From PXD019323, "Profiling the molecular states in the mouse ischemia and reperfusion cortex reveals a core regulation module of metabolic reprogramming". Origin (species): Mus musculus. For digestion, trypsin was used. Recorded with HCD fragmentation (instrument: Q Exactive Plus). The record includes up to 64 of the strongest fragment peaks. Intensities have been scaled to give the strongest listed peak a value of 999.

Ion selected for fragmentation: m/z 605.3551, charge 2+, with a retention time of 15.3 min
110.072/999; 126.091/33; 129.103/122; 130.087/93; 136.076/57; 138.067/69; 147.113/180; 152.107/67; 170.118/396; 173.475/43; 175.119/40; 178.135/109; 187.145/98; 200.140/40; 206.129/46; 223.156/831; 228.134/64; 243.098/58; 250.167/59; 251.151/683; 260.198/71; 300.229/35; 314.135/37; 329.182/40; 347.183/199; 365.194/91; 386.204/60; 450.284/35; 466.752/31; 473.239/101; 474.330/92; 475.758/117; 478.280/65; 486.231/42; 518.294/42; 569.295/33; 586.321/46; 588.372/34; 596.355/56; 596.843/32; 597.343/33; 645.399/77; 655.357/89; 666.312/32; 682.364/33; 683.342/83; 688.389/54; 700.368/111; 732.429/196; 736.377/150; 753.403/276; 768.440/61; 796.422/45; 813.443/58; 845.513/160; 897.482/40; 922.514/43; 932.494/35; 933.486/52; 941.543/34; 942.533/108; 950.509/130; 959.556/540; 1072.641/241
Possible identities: {"HLNLSGNK[hydroxyisobutyryl]IK": 0.90}
Mods: hydroxyisobutyrylation on K8
Formula: C53H92N16O16
Calculated mass: 1208.6877 Da
Explained intensity: 72%
Precursor neutral mass: 1208.696 Da
Order not fixed by the main ion series: none
Annotation:
110.072/999 immonium H; 126.091/33 ?; 129.103/122 y1-H2O; 130.087/93 y1-NH3; 136.076/57 ?; 138.067/69 ?; 147.113/180 y1; 152.107/67 ?; 170.118/396 ?; 173.475/43 ?; 175.119/40 ?; 178.135/109 ?; 187.145/98 ?; 200.140/40 LN-CO internal; 206.129/46 ?; 223.156/831 a2; 228.134/64 LN internal; 243.098/58 ?; 250.167/59 ?; 251.151/683 b2; 260.198/71 y2; 300.229/35 ?; 314.135/37 ?; 329.182/40 NK[hydroxyisobutyryl] internal; 347.183/199 b3-H2O; 365.194/91 b3; 386.204/60 GNK[hydroxyisobutyryl] internal; 450.284/35 a4; 466.752/31 b8-H2O++; 473.239/101 SGNK[hydroxyisobutyryl] internal; 474.330/92 y3; 475.758/117 b8++; 478.280/65 b4; 486.231/42 ?; 518.294/42 ?; 569.295/33 ?; 586.321/46 ?; 588.372/34 y4; 596.355/56 ?; 596.843/32 parent-NH3++; 597.343/33 parent-NH3++ M+1; 645.399/77 y5; 655.357/89 ?; 666.312/32 ?; 682.364/33 ?; 683.342/83 ?; 688.389/54 ?; 700.368/111 ?; 732.429/196 y6; 736.377/150 b7; 753.403/276 ?; 768.440/61 ?; 796.422/45 ?; 813.443/58 ?; 845.513/160 y7; 897.482/40 ?; 922.514/43 a8; 932.494/35 b8-H2O; 933.486/52 b8-NH3; 941.543/34 y8-H2O; 942.533/108 y8-NH3; 950.509/130 b8; 959.556/540 y8; 1072.641/241 y9